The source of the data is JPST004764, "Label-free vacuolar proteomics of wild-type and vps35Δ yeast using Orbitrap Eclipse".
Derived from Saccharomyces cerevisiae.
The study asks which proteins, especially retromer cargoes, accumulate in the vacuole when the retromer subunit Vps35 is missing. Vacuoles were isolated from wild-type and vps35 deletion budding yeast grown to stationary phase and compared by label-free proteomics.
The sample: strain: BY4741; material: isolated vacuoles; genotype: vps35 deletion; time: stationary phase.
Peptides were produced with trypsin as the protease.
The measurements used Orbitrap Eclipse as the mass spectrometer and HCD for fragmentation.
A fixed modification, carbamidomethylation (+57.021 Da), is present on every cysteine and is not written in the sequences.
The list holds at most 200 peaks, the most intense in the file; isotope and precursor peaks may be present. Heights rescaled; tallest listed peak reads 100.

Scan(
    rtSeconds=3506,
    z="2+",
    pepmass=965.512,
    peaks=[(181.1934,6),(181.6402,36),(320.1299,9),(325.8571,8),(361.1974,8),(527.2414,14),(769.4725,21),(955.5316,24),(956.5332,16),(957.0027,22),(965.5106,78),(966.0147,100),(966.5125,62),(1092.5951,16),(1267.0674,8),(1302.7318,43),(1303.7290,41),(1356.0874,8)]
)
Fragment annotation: 361.1974 -> y2, 769.4725 -> y6, 955.5316 -> y8, 1092.5951 -> y9, 1302.7318 -> y11, 527.2414 -> b5, 957.0027 -> p-NH3^2, 965.5106 -> p^2, 956.5332 -> y8+i, 966.0147 -> p^2+i, 966.5125 -> p^2+2i, 1303.7290 -> y11+i
Rank 1: PSINDTPLHGEPVIVWR (prob. 0.90)
Elemental formula: C88H136N24O25
Calculated mass: 1929.0108 Da
Backbone bonds with an ion: 6 of 16
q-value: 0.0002
Measured neutral mass: 1929.009 Da
Termini: one end was not made by the enzyme
Order not fixed by the main ion series: P1-D5, P7-L8, G10-E11, P12-V15, W16-R17